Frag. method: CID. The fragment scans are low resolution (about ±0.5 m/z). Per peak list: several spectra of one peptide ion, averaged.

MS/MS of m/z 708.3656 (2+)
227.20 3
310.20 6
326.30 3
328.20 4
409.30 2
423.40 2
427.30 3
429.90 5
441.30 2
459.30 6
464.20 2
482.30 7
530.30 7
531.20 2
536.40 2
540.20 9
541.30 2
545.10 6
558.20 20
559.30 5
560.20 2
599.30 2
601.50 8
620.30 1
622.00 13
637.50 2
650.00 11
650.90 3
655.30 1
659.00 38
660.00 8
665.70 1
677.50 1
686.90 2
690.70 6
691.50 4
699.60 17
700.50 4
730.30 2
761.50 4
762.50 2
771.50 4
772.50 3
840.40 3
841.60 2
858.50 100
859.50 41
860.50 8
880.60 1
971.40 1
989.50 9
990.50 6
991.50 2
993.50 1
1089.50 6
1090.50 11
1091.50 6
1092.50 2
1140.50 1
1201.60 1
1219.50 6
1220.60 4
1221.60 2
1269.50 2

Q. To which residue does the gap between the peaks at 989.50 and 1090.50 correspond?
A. gap=101.00; residue=threonine (T); residue mass=101.05

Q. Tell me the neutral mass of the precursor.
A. Result 1414.717 Da; calc: (m/z − 1.00728) × 2.

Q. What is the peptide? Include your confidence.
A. VPETMPPQLFEK (99%)

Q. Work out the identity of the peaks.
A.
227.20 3 ?
310.20 6 ?
326.30 3 ?
328.20 4 ?
409.30 2 b4-18
423.40 2 ?
427.30 3 b4
429.90 5 y7^2+
441.30 2 ?
459.30 6 ?
464.20 2 ?
482.30 7 ?
530.30 7 a5
531.20 2 ?
536.40 2 ?
540.20 9 b5-18
541.30 2 b5-18 isotope
545.10 6 ?
558.20 20 b5
559.30 5 b5 isotope
560.20 2 ?
599.30 2 ?
601.50 8 ?
620.30 1 ?
622.00 13 ?
637.50 2 ?
650.00 11 y11-18^2+
650.90 3 ?
655.30 1 b6
659.00 38 y11^2+
660.00 8 ?
665.70 1 ?
677.50 1 ?
686.90 2 ?
690.70 6 ?
691.50 4 ?
699.60 17 precursor-18^2+
700.50 4 ?
730.30 2 ?
761.50 4 y6
762.50 2 y6 isotope
771.50 4 ?
772.50 3 ?
840.40 3 y7-18
841.60 2 y7-18 isotope
858.50 100 y7
859.50 41 y7 isotope
860.50 8 ?
880.60 1 ?
971.40 1 ?
989.50 9 y8
990.50 6 y8 isotope
991.50 2 ?
993.50 1 b9
1089.50 6 ?
1090.50 11 y9
1091.50 6 y9 isotope
1092.50 2 ?
1140.50 1 b10
1201.60 1 ?
1219.50 6 y10
1220.60 4 y10 isotope
1221.60 2 ?
1269.50 2 ?

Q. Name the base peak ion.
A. The annotation at m/z 858.50 is y7, which stands for the last 7 residues (PPQLFEK), charge 1+.

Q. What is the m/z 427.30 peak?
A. The signal at m/z 427.30 corresponds to b4, namely the first 4 residues (VPET), charge 1+.

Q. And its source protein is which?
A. NAD(P)H dehydrogenase (quinone) (wrbA, P0A8G6), residues 39 to 50.

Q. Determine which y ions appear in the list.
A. y6, y7, y8, y9, y10 and y11.